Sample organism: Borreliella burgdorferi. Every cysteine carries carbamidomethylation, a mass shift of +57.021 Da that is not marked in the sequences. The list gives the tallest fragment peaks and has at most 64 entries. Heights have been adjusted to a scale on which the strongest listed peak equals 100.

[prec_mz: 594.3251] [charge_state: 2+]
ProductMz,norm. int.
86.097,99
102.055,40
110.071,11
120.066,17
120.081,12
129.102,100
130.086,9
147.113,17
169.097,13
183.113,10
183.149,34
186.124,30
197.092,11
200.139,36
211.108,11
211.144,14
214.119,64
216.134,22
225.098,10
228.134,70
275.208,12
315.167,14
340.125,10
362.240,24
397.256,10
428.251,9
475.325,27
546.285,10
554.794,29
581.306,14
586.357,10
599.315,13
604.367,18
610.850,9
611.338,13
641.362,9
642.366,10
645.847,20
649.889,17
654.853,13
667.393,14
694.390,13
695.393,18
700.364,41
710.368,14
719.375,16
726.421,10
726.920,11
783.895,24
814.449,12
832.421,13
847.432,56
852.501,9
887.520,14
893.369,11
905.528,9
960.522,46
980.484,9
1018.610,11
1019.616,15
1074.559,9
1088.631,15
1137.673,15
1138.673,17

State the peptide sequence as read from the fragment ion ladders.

For the precursor at m/z 594.3251 in charge state 2+, the neutral mass is 1186.636 Da.

y series (read from the C-terminus; start 19.018, water plus a proton):
y1 147.113: +128.095 = K
y3 397.256: +250.143 = a gap, perhaps H + L/I
y5 599.315: +202.059 = a gap, perhaps A + M, or D + S
y6 700.364: +101.049 = T
y7 847.432: +147.068 = F
y8 960.522: +113.090 = L/I
y9 1074.559: +114.037 = N
Remaining mass between the last y ion and MH+: 113.08 = L/I

Combined: LNLFT{202.059}{250.143}K. These steps give only the mass of each gap. Mass does not tell L from I, so L stands for either.

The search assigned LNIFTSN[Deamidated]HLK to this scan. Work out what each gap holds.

The gap of 202.059 is SN[Deamidated], calculated 202.059.
The gap of 250.143 is HL, calculated 250.143.
The whole peptide comes to 1186.635 Da, against 1186.636 measured.

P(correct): 0.99
Explained peaks:
86.097,immonium L/I
110.071,immonium H
120.081,immonium F
129.102,y1-H2O
130.086,y1-NH3
147.113,y1
200.139,a2
211.108,b2-NH3
228.134,b2
340.125,SN[Deamidated]H internal
397.256,y3
581.306,y5-H2O
599.315,y5
700.364,y6
847.432,y7
960.522,y8
1074.559,y9